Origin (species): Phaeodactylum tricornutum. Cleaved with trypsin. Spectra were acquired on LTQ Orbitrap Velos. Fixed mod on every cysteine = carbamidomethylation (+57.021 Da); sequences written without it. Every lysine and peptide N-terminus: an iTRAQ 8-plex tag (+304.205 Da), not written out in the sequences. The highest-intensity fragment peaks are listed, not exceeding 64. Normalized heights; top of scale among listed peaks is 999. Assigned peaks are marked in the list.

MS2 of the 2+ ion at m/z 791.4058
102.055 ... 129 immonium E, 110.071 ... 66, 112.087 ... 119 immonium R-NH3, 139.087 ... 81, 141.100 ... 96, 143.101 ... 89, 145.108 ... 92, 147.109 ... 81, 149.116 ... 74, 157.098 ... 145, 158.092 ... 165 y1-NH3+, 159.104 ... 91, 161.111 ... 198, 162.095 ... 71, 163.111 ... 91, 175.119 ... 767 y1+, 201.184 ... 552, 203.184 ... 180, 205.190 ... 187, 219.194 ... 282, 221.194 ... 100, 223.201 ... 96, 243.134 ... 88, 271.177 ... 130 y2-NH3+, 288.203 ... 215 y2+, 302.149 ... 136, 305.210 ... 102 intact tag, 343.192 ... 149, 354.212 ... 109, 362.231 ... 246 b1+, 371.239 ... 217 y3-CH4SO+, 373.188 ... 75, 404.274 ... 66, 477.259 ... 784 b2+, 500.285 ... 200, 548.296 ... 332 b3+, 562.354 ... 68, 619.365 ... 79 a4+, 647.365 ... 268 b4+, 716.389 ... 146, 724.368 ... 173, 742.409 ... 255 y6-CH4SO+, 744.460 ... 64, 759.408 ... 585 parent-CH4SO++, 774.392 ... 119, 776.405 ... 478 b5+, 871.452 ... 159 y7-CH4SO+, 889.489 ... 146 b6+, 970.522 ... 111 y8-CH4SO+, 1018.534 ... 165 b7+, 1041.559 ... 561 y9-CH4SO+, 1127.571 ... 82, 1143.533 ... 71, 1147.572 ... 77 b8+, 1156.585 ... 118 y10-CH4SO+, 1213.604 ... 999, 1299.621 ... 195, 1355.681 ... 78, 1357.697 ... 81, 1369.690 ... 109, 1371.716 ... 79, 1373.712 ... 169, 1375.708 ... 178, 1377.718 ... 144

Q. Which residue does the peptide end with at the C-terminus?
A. Residue: arginine (R).

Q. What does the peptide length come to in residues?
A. A total of 11 residues.

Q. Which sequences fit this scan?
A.
#1 GDAVELEEM[Oxidation]LR - almost certain